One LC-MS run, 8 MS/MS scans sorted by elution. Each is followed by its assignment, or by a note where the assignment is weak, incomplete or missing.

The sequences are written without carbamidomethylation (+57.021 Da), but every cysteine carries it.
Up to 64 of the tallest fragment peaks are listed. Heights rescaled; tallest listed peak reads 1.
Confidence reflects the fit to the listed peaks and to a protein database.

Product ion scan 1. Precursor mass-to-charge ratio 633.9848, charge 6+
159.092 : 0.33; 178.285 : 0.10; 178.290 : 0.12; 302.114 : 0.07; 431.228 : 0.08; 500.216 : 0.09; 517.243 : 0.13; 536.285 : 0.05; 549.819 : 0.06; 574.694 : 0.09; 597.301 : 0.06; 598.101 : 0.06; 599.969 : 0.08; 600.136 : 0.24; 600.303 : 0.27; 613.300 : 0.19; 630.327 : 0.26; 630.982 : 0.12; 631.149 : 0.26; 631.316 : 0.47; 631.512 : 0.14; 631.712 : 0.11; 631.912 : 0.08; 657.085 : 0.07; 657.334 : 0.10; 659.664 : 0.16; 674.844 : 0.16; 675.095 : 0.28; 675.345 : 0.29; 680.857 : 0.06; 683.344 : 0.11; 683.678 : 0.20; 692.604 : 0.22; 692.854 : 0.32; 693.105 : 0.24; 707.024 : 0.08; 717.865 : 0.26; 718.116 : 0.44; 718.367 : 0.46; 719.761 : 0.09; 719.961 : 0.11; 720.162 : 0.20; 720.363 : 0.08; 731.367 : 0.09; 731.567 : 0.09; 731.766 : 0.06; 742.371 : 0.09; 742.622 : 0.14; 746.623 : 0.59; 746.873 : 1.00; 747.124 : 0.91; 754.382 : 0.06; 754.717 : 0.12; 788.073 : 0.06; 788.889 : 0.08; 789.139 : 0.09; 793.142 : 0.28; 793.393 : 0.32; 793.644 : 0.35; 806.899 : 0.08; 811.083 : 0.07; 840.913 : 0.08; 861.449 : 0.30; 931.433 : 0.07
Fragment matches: 536.285: y(4), 861.449: y(7), 431.228: y(7)++, 680.857: y(11)++, 806.899: y(13)++, 659.664: y(17)+++, 683.344: y(18)+++, 707.024: y(19)+++, 754.382: y(21)+++, 811.083: y(23)+++, 599.969: y(34)^6, 517.243: b(5), 630.327: b(6), 931.433: b(8), 840.913: b(17)++, 500.216: b(5)-NH3, 613.300: b(6)-NH3, 630.982: p-H2O^6, 631.149: p-NH3^6, 159.092: W immonium, 600.136: y(34)^6 M+1, 600.303: y(34)^6 M+2, 631.316: p-NH3^6 M+1, 683.678: y(18)+++ M+1, 754.717: y(21)+++ M+1
Call: FGPTNIWDTAAGHAVAAAAGAHVHDWQGKPLDYTPR
Estimated probability: 90%
Lower-ranked matches: n/a
Formula: C172H248N50O49
Matched intensity: 32%
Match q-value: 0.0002
Protein match: 3'(2'),5'-bisphosphate nucleotidase CysQ (cysQ, Q8XCG6)

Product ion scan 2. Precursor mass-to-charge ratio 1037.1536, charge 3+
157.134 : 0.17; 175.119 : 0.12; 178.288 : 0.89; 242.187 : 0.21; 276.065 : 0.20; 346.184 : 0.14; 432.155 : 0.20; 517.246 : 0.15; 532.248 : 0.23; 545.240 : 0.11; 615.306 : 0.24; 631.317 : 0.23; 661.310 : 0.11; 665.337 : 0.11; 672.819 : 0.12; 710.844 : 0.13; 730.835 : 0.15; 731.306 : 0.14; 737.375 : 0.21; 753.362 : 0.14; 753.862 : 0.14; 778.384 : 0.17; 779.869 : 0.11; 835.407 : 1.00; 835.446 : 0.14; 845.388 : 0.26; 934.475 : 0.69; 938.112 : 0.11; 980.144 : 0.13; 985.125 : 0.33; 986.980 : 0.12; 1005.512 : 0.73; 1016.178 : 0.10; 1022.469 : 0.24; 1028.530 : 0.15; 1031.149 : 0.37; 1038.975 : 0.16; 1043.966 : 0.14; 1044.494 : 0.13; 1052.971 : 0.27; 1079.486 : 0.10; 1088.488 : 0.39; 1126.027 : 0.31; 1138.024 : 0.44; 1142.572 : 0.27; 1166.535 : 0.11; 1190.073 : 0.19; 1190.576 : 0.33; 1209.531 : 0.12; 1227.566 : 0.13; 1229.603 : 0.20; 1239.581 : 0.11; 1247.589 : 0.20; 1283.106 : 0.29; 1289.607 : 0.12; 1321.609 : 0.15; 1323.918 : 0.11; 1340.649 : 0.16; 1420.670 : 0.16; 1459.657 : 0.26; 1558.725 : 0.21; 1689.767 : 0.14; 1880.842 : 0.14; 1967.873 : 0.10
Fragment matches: 175.119: y(1), 346.184: y(3), 532.248: y(5), 631.317: y(6), 778.384: y(7), 835.407: y(8), 934.475: y(9), 1005.512: y(10), 1142.572: y(11), 1229.603: y(12), 615.306: y(12)++, 672.819: y(13)++, 1459.657: y(14), 1558.725: y(15), 779.869: y(15)++, 1689.767: y(16), 845.388: y(16)++, 986.980: y(19)++, 1044.494: y(20)++, 1126.027: y(21)++, 1190.073: y(22)++, 1247.589: y(23)++, 1283.106: y(24)++, 985.125: y(27)+++, 432.155: b(4), 545.240: b(5), 731.306: b(7), 1022.469: b(9), 1321.609: b(12), 661.310: b(12)++, 1420.670: b(13), 710.844: b(13)++, 1880.842: b(17), 1967.873: b(18), 1052.971: b(19)++, 1088.488: b(20)++, 1138.024: b(21)++, 1166.535: b(22)++, 1289.607: b(24)++, 1043.966: b(19)-H2O++, 1079.486: b(20)-H2O++, 517.246: a(5), 1031.149: p-H2O+++, 276.065: CD internal, 1190.576: y(22)++ M+1
Call: GVCDLADKYDALVMVDDSHAVGFVGENGR
Estimated probability: 99%
Lower-ranked matches: n/a
Formula: C132H205N37O46S2
Matched intensity: 76%
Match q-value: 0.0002
Protein match: 2-amino-3-ketobutyrate coenzyme A ligase (kbl, P0AB78)

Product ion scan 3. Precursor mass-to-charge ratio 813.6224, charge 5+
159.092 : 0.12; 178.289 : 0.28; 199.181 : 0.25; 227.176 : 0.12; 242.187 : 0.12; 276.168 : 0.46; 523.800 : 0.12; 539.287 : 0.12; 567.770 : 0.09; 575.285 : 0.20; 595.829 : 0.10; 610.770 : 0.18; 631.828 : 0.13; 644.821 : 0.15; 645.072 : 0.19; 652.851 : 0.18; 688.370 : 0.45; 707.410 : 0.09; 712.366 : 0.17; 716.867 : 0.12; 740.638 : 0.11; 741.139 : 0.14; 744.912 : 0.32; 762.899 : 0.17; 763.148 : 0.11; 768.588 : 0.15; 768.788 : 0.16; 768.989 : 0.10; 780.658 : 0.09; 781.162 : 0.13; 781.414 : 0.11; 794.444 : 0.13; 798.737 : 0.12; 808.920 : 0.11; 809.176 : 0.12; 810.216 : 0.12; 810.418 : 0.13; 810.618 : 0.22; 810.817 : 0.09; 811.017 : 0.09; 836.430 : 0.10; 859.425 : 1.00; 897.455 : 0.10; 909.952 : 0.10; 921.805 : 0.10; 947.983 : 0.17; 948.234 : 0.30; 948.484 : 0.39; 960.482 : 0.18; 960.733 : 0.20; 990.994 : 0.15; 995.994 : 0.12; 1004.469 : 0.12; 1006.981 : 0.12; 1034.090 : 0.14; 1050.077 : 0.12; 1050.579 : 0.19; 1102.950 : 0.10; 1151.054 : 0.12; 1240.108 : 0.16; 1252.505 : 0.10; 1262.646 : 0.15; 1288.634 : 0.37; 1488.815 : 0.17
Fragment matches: 276.168: y(2), 1004.469: y(8), 909.952: y(14)++, 960.482: y(15)++, 995.994: y(16)++, 1240.108: y(20)++, 1288.634: y(21)++, 859.425: y(21)+++, 227.176: b(2), 539.287: b(8)++, 595.829: b(9)++, 652.851: b(10)++, 688.370: b(11)++, 1488.815: b(12), 744.912: b(12)++, 199.181: a(2), 810.216: p-NH3^5, 159.092: W immonium, 810.418: p-NH3^5 M+1, 810.618: p-NH3^5 M+2, 810.817: p-NH3^5 M+3
Call: LLWLNHHYINALPPEYVATHLQWHIEQENIDTR
Estimated probability: 90%
Lower-ranked matches: n/a
Formula: C188H275N51O51
Matched intensity: 44%
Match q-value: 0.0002
Protein match: Glutamate--tRNA ligase (gltX, Q8XBN2)

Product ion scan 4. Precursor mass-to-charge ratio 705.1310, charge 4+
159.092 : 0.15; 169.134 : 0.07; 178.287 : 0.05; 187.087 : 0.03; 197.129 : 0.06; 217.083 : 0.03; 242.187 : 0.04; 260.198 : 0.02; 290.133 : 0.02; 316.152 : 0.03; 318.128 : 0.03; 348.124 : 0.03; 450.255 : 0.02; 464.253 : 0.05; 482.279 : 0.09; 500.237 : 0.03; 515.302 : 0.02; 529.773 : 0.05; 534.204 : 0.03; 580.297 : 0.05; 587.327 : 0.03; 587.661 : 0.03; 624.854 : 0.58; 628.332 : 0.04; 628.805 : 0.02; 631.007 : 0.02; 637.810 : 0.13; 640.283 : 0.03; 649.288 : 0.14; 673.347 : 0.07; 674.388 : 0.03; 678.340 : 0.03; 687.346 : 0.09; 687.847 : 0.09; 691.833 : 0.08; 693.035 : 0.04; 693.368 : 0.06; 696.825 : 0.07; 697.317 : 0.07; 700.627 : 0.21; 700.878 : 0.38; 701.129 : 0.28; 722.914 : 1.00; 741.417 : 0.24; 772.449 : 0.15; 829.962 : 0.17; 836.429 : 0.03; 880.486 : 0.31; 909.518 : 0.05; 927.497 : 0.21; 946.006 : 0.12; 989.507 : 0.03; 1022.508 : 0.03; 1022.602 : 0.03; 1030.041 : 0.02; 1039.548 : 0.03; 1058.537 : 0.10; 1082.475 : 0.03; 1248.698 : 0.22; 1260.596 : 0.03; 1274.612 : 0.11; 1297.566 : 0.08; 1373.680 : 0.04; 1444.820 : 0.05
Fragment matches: 260.198: y(2), 909.518: y(8), 1022.602: y(9), 1248.698: y(11), 624.854: y(11)++, 674.388: y(12)++, 1444.820: y(13), 722.914: y(13)++, 482.279: y(13)+++, 772.449: y(14)++, 515.302: y(14)+++, 829.962: y(15)++, 880.486: y(16)++, 587.327: y(16)+++, 946.006: y(17)++, 631.007: y(17)+++, 693.035: y(18)+++, 242.187: b(2), 628.332: b(6), 741.417: b(7), 927.497: b(8), 464.253: b(8)++, 1058.537: b(9), 529.773: b(9)++, 580.297: b(10)++, 1274.612: b(11), 637.810: b(11)++, 1373.680: b(12), 687.346: b(12)++, 1030.041: y(18)-H2O++, 628.805: b(11)-H2O++, 678.340: b(12)-H2O++, 700.627: p-H2O++++, 700.878: p-NH3++++, 169.134: VP-CO internal, 197.129: VP internal, 217.083: TD internal, 290.133: WM-CO internal, 316.152: TDV internal, 318.128: WM internal, 348.124: MTD internal, 534.204: WMTD internal, 159.092: W immonium, 587.661: y(16)+++ M+1, 687.847: b(12)++ M+1, 693.368: y(18)+++ M+1, 701.129: p-NH3++++ M+1
Call: LKAEEGIWMTDVPVPELGHNDLLIK
Estimated probability: 99%
Lower-ranked matches: n/a
Formula: C128H205N31O38S
Matched intensity: 87%
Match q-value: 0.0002
Protein match: L-threonine 3-dehydrogenase (tdh, Q8XEJ1)

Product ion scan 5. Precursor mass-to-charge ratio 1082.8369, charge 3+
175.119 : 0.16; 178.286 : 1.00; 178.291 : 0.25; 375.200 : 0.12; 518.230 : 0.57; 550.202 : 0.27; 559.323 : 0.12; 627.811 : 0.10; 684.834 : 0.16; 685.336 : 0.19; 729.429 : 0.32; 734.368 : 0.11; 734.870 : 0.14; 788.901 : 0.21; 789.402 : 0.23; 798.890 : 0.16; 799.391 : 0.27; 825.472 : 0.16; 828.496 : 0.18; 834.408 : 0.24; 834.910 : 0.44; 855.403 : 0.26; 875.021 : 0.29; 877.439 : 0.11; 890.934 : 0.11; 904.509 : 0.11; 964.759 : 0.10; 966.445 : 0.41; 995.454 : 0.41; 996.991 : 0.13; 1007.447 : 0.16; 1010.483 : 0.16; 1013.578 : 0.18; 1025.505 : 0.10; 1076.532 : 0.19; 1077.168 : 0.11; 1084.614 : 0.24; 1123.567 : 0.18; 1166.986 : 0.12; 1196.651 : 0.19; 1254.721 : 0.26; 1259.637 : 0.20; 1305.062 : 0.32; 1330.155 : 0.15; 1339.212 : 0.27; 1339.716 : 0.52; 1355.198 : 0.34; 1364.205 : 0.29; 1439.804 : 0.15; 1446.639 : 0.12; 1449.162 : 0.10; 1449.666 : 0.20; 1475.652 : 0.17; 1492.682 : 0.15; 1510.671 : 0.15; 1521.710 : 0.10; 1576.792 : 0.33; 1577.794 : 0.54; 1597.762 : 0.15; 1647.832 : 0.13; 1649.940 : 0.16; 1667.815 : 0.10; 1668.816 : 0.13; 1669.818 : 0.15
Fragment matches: 175.119: y(1), 877.439: y(8), 1521.710: y(14), 1449.162: y(26)++, 966.445: y(26)+++, 1492.682: y(27)++, 995.454: y(27)+++, 1449.666: y(26)++ M+1
Call: YVSPDEFDEMKAEALAMGFTHAACGPFVR
Estimated probability: 60%
Lower-ranked matches: n/a

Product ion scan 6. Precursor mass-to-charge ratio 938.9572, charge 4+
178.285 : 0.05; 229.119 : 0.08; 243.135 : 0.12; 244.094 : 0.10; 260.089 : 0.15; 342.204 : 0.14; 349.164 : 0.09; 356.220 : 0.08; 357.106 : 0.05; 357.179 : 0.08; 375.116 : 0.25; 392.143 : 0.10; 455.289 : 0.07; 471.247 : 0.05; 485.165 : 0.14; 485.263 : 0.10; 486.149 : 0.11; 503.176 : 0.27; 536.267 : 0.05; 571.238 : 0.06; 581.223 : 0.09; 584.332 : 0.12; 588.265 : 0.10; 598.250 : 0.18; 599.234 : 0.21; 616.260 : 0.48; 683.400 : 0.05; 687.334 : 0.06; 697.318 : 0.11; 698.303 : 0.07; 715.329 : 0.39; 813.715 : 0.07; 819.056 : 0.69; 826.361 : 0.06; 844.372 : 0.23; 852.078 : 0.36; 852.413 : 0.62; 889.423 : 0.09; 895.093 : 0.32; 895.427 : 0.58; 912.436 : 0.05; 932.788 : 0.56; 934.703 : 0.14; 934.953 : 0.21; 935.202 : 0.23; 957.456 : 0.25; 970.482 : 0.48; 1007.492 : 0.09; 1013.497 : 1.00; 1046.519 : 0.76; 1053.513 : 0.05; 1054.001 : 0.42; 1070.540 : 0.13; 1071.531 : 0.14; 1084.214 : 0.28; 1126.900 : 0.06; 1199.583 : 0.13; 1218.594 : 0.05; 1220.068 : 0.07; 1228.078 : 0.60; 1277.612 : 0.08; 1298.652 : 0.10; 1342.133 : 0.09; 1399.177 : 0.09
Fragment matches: 1071.531: y(9), 536.267: y(9)++, 1218.594: y(10), 912.436: y(15)++, 1054.001: y(17)++, 1228.078: y(20)++, 819.056: y(20)+++, 1277.612: y(21)++, 852.078: y(21)+++, 1342.133: y(22)++, 895.093: y(22)+++, 932.788: y(23)+++, 970.482: y(24)+++, 1013.497: y(25)+++, 1046.519: y(26)+++, 1084.214: y(27)+++, 1126.900: y(28)+++, 260.089: b(3), 375.116: b(4), 503.176: b(5), 616.260: b(6), 715.329: b(7), 844.372: b(8), 957.456: b(9), 1070.540: b(10), 1199.583: b(11), 1298.652: b(12), 357.106: b(4)-H2O, 485.165: b(5)-H2O, 486.149: b(5)-NH3, 598.250: b(6)-H2O, 599.234: b(6)-NH3, 697.318: b(7)-H2O, 698.303: b(7)-NH3, 826.361: b(8)-H2O, 1053.513: b(10)-NH3, 588.265: a(6), 687.334: a(7), 934.703: p-NH3++++, 229.119: VE internal, 243.135: EI internal, 244.094: DQ internal, 342.204: LVE internal, 349.164: PNH internal, 356.220: EII internal, 357.179: DQL internal, 455.289: LVEI internal, 485.263: EIIE internal, 852.413: y(21)+++ M+1, 895.427: y(22)+++ M+1, 934.953: p-NH3++++ M+1, 935.202: p-NH3++++ M+2
Call: SGDDQLVEIIEVPNHPWFVACQFHPEFTSTPR
Estimated probability: 90%
Lower-ranked matches: n/a
Formula: C170H246N44O51S
Matched intensity: 93%
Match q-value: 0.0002
Protein match: CTP synthase (pyrG, P0A7E7)

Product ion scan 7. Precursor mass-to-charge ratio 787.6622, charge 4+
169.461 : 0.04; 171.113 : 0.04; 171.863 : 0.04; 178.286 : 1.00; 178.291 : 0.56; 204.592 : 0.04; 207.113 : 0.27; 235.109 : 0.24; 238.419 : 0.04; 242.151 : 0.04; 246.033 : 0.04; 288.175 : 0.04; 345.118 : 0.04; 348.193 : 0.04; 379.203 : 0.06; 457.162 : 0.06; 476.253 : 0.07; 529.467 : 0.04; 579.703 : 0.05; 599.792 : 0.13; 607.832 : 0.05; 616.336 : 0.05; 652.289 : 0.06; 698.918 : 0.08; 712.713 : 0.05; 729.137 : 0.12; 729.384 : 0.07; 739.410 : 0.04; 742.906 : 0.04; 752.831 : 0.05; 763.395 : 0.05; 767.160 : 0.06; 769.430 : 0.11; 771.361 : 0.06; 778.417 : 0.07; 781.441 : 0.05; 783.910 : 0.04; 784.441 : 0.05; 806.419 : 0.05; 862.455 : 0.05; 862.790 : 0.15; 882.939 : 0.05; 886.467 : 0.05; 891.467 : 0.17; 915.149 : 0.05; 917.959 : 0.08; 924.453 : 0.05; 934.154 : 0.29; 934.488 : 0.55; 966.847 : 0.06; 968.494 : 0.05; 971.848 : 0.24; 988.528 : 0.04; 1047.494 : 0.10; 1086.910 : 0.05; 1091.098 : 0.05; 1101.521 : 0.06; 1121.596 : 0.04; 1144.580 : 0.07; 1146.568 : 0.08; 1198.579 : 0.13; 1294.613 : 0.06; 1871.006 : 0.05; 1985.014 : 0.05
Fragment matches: 1047.494: y(8), 1146.568: y(9), 917.959: y(15)++, 862.455: y(22)+++, 891.467: y(23)+++, 915.149: y(24)+++, 934.154: y(25)+++, 971.848: y(26)+++, 729.137: y(26)++++, 235.109: b(2), 348.193: b(3), 476.253: b(5), 607.832: b(12)++, 207.113: a(2), 242.151: LGA internal, 729.384: y(26)++++ M+1, 862.790: y(22)+++ M+1, 934.488: y(25)+++ M+1
Call: SFLGASGLKPQQVALFEDLVCAM[+15.9949]MLHIR
Estimated probability: 45%
Lower-ranked matches: SFLGASGLKPQQVALFEDLVCAMM[+15.9949]LHIR, 45%
Protein match: Uncharacterized chaperone protein YegD (yegD, P36928)

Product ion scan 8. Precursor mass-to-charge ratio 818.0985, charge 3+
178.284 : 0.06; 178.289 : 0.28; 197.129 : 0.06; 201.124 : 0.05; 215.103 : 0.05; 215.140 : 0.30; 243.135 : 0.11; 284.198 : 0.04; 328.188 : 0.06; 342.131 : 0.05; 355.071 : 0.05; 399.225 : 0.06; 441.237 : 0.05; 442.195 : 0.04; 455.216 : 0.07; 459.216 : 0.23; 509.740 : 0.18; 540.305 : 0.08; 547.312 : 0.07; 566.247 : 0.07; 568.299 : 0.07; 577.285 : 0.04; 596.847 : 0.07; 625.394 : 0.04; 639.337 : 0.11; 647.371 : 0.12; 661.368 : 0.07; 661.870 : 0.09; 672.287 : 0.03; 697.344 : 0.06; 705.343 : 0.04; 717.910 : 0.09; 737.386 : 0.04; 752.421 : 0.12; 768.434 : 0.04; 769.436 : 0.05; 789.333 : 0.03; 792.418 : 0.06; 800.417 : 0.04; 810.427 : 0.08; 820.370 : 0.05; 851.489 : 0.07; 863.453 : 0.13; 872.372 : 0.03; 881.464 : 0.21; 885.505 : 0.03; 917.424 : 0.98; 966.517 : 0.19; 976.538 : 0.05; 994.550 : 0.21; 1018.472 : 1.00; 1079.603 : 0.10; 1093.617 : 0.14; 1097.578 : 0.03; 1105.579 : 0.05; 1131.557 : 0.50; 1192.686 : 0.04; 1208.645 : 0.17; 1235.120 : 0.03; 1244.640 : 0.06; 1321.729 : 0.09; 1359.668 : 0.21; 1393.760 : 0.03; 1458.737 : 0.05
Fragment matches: 577.285: y(5), 820.370: y(7), 917.424: y(8), 459.216: y(8)++, 1018.472: y(9), 509.740: y(9)++, 1131.557: y(10), 1244.640: y(11), 1359.668: y(12), 1458.737: y(13), 1105.579: y(20)++, 737.386: y(20)+++, 243.135: b(2), 455.216: b(4), 697.344: b(6), 810.427: b(7), 881.464: b(8), 994.550: b(9), 1093.617: b(10), 1208.645: b(11), 1321.729: b(12), 566.247: b(5)-H2O, 792.418: b(7)-H2O, 863.453: b(8)-H2O, 976.538: b(9)-H2O, 215.140: a(2), 215.103: VD internal, 284.198: ALV internal, 328.188: LVD internal, 342.131: PDE internal, 399.225: ALVD internal, 442.195: TPNE internal, 568.299: PDELL internal, 639.337: PDELLA internal
Call: ELPDELLALVDIITPNETEAEK
Estimated probability: 99%
Lower-ranked matches: n/a
Formula: C108H178N24O40
Matched intensity: 73%
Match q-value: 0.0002
Protein match: Ribokinase (rbsK, P0A9J7)

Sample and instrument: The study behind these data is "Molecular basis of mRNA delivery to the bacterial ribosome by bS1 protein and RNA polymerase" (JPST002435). Derived from Escherichia coli. The sample: fraction: peptide SEC fraction 6. Protein digestion was performed with trypsin. Acquired on Orbitrap Fusion Lumos with HCD.